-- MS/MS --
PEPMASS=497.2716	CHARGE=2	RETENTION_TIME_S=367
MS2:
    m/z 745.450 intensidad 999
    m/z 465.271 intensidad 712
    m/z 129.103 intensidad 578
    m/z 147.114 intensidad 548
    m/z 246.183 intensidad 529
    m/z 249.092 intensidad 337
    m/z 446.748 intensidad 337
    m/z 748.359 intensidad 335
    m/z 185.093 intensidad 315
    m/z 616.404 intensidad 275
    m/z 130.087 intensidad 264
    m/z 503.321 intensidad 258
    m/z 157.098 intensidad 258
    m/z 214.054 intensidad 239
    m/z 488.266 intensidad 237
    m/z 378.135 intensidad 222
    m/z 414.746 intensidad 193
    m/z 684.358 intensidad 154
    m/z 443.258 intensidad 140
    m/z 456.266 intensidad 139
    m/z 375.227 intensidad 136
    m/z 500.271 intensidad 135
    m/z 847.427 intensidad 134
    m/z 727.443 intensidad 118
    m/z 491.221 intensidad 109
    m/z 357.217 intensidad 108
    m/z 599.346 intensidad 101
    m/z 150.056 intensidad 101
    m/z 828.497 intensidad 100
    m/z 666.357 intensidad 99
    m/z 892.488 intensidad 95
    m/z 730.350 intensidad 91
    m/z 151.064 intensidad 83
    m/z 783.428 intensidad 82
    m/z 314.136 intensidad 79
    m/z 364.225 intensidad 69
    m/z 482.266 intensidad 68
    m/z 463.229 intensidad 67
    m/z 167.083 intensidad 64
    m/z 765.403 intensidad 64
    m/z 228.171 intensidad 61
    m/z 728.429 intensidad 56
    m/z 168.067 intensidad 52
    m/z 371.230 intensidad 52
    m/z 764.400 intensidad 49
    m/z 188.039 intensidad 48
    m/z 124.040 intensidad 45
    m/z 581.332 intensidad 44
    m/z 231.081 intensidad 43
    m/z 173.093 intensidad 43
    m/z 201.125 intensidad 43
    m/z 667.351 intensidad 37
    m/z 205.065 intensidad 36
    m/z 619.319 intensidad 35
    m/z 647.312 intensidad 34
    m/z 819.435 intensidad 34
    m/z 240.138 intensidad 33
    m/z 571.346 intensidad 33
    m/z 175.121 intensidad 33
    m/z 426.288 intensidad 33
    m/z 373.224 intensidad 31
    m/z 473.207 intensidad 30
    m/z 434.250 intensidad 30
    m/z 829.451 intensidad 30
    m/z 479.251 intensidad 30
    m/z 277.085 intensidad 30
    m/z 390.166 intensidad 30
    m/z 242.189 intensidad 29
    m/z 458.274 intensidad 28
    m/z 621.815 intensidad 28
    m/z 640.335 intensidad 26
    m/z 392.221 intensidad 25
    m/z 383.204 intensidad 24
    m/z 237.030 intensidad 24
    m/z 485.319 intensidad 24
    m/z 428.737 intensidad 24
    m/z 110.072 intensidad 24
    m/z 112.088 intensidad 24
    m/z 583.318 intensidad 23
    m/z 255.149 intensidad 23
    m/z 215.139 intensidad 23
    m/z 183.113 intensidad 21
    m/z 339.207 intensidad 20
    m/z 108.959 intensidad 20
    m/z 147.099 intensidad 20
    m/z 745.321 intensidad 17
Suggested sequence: TM[+15.9949]EIKEVK
Conf.: 99%
Elemental formula: C42H76N10O15S | Mass error: +7.5 ppm | Intensity explained: 75% | Bonds covered: 7 of 7 | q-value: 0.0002 | From protein: Translation initiation factor IF-3 (infC, A0A8S0XAJ7) | Position in protein: 67-74 | Protein's organism: Acididesulfobacillus acetoxydans
Peak annotations:
129.103: y1-H2O
130.087: y1-NH3
147.114: y1
185.093: b2-CH4SO
228.171: y2-H2O
231.081: b2-H2O
242.189: internal IK
246.183: y2
249.092: b2
277.085: internal M[+15.9949]E
314.136: b3-CH4SO
357.217: y3-H2O
364.225: y6-H2O(2+)
371.230: internal EIK
373.224: y6(2+)
375.227: y3
378.135: b3
414.746: y7-CH4SO(2+)
446.748: y7(2+)
465.271: prec-CH4SO(2+)
473.207: b4-H2O
488.266: prec-H2O(2+)
491.221: b4
500.271: internal EIKE
503.321: y4
616.404: y5
619.319: b5
684.358: b6-CH4SO
727.443: y6-H2O
728.429: y6-NH3
730.350: b6-H2O
745.450: y6
748.359: b6
783.428: b7-CH4SO
819.435: a7
847.427: b7
892.488: y7

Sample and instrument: The sample was prepared from Acididesulfobacillus acetoxydans. Sample details: strain: DSM 29876; material: cells; medium: anoxic basal medium with glycerol and yeast extract; time: mid-exponential phase; treatment: sulfate as electron acceptor (20 mM sulfate). Proteolysis: trypsin. The instrument in this experiment was Orbitrap Exploris 480; ions were fragmented by HCD.